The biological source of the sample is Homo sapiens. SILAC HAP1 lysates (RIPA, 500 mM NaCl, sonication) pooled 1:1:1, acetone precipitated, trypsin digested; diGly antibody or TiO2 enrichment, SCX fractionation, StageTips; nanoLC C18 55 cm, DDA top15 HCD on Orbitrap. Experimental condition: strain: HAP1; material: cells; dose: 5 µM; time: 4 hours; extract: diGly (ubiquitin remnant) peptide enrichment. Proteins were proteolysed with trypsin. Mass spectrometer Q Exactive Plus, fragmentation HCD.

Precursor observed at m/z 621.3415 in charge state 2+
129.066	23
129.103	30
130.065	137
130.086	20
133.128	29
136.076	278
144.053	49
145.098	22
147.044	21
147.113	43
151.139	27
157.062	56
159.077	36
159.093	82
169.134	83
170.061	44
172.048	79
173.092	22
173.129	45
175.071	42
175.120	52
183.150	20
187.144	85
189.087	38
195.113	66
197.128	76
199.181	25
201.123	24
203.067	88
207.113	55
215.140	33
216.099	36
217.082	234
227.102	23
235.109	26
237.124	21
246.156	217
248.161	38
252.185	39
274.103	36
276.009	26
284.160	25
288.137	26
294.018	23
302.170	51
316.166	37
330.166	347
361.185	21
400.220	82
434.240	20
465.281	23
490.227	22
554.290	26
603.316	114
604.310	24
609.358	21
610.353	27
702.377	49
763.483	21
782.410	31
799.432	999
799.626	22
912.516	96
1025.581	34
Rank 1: TN(+0.98)IIPVIEDAR, fair, 80% / TN(+0.98)IIPVLEDAR, speculative, 20%
Mass alone cannot separate the I and L versions.
Precursor neutral mass: 1240.668 Da
Ion assignments (best match):
  175.12 y1 +R
  246.16 y2 +A
  361.19 y3 +D
  490.23 y4 +E
  603.32 y5 +I
  702.38 y6 +V
  799.43 y7 +P
  400.22 y7(2+)
  912.52 y8 +I
  217.08 b2 +TN(+0.98)
  330.17 b3 +I
  782.41 y7-NH3
  189.09 a2
  302.17 a3
  169.13 int. PV-CO
  197.13 int. PV